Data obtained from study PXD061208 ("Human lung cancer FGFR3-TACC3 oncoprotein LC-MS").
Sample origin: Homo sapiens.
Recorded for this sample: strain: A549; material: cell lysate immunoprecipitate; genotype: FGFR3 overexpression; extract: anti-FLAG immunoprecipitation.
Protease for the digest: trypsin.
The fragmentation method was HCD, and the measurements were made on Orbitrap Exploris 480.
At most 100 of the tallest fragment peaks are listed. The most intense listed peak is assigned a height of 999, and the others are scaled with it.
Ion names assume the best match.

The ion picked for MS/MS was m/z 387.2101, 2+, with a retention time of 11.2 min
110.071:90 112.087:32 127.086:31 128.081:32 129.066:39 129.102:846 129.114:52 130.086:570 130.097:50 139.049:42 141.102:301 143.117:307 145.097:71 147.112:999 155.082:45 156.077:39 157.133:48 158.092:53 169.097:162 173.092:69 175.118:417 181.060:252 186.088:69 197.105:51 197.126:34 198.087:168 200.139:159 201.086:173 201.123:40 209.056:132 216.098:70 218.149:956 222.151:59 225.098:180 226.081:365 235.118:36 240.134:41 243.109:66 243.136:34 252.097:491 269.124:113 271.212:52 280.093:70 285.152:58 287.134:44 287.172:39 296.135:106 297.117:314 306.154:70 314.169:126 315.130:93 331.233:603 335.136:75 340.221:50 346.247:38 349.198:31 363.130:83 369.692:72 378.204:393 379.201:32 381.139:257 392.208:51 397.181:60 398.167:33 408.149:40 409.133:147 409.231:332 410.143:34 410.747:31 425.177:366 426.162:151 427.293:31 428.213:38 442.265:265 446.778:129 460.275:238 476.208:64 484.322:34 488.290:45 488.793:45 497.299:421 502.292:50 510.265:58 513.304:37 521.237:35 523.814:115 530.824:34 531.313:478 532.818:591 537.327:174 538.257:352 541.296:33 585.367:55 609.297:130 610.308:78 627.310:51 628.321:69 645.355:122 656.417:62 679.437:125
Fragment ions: 147.11: y1 +K, 218.15: y2 +A, 331.23: y3 +L, 460.28: y4 +E, 531.31: y5 +A, 645.36: y6 +N, 243.11: b2 +QN, 627.31: b6, 129.10: y1-H2O, 130.09: y1-NH3, 200.14: y2-H2O, 201.12: y2-NH3, 442.27: y4-H2O, 513.30: y5-H2O, 225.10: b2-H2O, 226.08: b2-NH3, 296.14: b3-H2O, 297.12: b3-NH3, 425.18: b4-H2O, 426.16: b4-NH3, 538.26: b5-H2O, 609.30: b6-H2O, 378.20: precursor-H2O++, 158.09: internal NA-CO, 173.09: internal AE-CO, 186.09: internal NA, 201.09: internal AE, 314.17: internal AEL, 315.13: internal NAE, 428.21: internal NAEL
Rank 1: QNAELAK
ID confidence: 99%
Precursor error: -2.9 ppm | Share of listed intensity explained: 54% | Protein's organism: Homo sapiens | Precursor neutral mass: 772.406 Da | Order taken from the database: none